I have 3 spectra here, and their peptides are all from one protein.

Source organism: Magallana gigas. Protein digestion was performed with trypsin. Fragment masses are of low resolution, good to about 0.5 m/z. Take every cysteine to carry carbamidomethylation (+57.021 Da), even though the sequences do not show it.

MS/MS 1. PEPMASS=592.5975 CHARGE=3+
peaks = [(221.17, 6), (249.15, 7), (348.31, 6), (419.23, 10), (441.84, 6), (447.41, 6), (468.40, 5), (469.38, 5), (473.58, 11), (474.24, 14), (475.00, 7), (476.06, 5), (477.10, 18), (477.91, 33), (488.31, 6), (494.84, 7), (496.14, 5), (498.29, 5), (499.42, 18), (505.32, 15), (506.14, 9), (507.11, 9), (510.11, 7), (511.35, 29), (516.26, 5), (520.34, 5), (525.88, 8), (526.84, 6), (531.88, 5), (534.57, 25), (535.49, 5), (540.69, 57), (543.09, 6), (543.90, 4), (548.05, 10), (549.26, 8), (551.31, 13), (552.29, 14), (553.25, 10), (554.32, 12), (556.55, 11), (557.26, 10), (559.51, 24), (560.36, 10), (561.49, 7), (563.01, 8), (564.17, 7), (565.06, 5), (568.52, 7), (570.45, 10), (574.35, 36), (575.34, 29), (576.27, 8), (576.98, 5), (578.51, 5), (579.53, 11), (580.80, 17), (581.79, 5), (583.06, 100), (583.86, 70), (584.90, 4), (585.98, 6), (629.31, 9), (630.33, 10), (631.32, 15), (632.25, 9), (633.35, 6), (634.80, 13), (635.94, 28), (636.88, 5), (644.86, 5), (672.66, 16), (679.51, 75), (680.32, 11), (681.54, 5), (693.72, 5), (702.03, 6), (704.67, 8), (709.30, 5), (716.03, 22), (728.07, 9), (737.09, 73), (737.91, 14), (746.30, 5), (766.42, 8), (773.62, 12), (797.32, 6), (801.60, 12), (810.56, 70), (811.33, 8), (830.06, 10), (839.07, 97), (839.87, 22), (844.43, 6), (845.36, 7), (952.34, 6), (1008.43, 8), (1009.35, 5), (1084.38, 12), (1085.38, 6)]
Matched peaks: y8²⁺ = 499.42; y11²⁺ +SAD = 635.94; y12²⁺ +S = 679.51; y13²⁺ +D = 737.09; y14²⁺ +F = 810.56; y14³⁺ = 540.69; y15²⁺ +G = 839.07; b4 = 419.23; b10²⁺ = 505.32; b5-H2O = 488.31; b15²⁺ or y14-H2O²⁺ = 801.60
Match: VGFDSSADDDEKHTPR
Probability correct: 0.99

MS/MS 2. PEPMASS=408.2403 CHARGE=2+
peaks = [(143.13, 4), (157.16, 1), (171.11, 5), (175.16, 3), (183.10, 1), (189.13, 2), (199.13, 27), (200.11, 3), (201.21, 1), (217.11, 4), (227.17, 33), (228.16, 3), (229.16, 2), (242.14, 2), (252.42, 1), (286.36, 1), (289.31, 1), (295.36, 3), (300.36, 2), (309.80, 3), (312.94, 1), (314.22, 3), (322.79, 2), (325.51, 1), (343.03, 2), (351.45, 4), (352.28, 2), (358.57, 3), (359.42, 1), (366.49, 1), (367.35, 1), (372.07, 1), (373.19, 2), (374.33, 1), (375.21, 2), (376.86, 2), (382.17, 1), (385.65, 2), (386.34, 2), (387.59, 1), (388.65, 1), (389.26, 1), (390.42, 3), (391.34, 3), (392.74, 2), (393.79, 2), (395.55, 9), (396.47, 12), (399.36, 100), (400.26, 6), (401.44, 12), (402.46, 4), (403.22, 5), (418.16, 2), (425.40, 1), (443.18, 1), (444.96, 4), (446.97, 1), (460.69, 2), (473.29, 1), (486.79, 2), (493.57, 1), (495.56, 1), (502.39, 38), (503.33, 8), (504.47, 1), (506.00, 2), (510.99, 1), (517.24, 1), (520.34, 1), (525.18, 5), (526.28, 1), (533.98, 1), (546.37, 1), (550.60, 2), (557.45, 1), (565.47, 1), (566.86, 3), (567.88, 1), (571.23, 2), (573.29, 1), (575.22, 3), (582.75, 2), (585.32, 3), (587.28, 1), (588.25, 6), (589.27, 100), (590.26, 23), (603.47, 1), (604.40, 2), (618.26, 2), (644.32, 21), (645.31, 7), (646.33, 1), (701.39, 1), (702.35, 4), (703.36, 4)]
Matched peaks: y1 +R = 175.16; y3 +NN = 403.22; y4 +V = 502.39; y5 +S = 589.27; y6 +L = 702.35; b2 +IL = 227.17; b3 +S = 314.22; a2 = 199.13; parent-H2O²⁺ = 399.36; y4+i = 503.33; y5+i = 590.26
Match: ILSVNNR
Probability correct: 0.99

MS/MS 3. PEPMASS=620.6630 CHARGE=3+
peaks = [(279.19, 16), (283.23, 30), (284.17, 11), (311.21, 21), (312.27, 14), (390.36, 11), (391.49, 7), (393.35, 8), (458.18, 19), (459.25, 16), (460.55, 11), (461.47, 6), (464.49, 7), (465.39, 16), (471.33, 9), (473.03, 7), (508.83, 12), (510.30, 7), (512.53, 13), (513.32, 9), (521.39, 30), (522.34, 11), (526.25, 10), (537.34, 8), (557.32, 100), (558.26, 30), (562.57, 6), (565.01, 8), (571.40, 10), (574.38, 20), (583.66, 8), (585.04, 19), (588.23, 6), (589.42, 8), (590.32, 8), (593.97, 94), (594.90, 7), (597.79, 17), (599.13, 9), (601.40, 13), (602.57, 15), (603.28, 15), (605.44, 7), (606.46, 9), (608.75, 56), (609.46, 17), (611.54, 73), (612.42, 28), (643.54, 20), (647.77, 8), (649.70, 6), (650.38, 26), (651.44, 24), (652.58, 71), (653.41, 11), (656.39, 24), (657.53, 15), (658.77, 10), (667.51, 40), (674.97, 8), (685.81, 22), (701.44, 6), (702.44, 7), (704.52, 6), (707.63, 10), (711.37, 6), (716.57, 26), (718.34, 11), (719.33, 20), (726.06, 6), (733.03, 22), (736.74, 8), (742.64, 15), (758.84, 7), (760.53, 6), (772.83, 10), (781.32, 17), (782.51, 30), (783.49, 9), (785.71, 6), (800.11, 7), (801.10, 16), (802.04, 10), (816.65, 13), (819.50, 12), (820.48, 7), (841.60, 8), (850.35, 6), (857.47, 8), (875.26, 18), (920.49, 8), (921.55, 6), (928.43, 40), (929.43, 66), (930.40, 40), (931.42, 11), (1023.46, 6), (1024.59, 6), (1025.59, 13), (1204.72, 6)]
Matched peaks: y5 = 557.32; y5²⁺ = 279.19; y6 +V = 656.39; y7 +Y = 819.50; y8 +T = 920.49; y9²⁺ +V = 510.30; y13²⁺ = 716.57; y14²⁺ +I = 772.83; y15²⁺ +S = 816.65; b8 = 841.60; b10²⁺ +VT = 521.39; b11 +Y = 1204.72; b12²⁺ +V = 652.58; b5-H2O = 526.25; b11-H2O²⁺ = 593.97; b12-H2O²⁺ = 643.54; y5+i = 558.26; y7+i = 820.48
Match: EVSIDPTVVTYVPTSPR
Probability correct: 0.99

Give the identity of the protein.
Protein lap4 (CGI_10025025, K1QIL3).